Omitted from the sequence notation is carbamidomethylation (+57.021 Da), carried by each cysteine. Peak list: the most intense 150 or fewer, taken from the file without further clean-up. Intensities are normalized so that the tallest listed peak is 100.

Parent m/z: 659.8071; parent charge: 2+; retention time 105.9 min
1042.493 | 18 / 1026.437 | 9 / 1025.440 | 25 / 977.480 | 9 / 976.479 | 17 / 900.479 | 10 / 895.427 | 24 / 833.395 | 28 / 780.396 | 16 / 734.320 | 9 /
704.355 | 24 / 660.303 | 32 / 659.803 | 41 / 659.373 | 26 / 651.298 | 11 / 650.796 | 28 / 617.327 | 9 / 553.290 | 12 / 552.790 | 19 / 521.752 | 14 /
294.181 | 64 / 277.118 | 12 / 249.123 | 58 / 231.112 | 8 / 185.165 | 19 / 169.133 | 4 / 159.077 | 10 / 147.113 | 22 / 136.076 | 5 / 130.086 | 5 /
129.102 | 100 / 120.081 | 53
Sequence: EFFDSQRDFK [0.99]
Elemental formula: C60H83N15O19
Monoisotopic mass: 1317.5990 Da
Precursor mass error: +0.5 ppm
Backbone bonds with an ion: 5 of 9
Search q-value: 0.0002
Protein match: Outer membrane porin F (oprF, Q88L46)
Protein's organism: Pseudomonas putida
Order not fixed by the main ion series: E1-F2, S5-D8
Matched peaks: 147.113 y1, 294.181 y2, 780.396 y6, 895.427 y7, 1042.493 y8, 521.752 y8²⁺, 277.118 b2, 1025.440 b8, 129.102 y1-H2O, 130.086 y1-NH3, 249.123 a2, 650.796 parent-H2O²⁺, 659.803 parent²⁺, 120.081 imm. F, 651.298 parent-H2O²⁺ M+1, 660.303 parent²⁺ M+1, 1026.437 b8 M+1

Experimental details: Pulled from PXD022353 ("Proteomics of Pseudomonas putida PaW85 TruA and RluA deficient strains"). Sampled organism(s): Pseudomonas putida KT2440. Conditions of this sample: strain: PaW85 (KT2440 isogenic); material: whole cells; genotype: wild type; medium: M9 glucose + casamino acids; time: mid-log phase. The peptides come from proteins digested with trypsin. Acquisition instrument: LTQ Orbitrap XL.